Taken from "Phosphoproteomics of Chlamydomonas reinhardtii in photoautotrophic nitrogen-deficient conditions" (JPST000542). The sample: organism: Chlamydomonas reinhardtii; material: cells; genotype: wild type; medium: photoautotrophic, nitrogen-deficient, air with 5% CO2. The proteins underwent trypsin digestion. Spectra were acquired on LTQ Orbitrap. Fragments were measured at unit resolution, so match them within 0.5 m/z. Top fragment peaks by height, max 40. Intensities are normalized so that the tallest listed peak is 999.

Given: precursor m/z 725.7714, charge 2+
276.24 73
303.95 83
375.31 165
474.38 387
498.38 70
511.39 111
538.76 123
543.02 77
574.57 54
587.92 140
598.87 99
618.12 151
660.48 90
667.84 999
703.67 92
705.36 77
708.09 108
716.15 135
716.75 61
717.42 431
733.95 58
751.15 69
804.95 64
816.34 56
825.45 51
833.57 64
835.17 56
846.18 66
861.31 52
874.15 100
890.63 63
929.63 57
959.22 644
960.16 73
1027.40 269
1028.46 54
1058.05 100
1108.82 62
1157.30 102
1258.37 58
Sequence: EFM[+15.9949]T[+79.9663]EY[+79.9663]VVTR, probability 99%
Mods: oxidation on M3, phosphorylation on T4 and phosphorylation on Y6; Formula: C57H89N13O25P2S; Precursor mass error: -0.4 ppm; Backbone bonds with an ion: 6 of 9; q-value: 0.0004; Neutral mass: 1449.528 Da
Assigned peaks:
959.22 → b6-H2O
717.42 → y5
474.38 → y4
1027.40 → y7
375.31 → y3
587.92 → y8++
538.76 → y8-H3PO4++
276.24 → y2
960.16 → b6-H2O M+1
716.75 → p-H2O++
1258.37 → b9-H2O
929.63 → y7-H3PO4
1028.46 → y7 M+1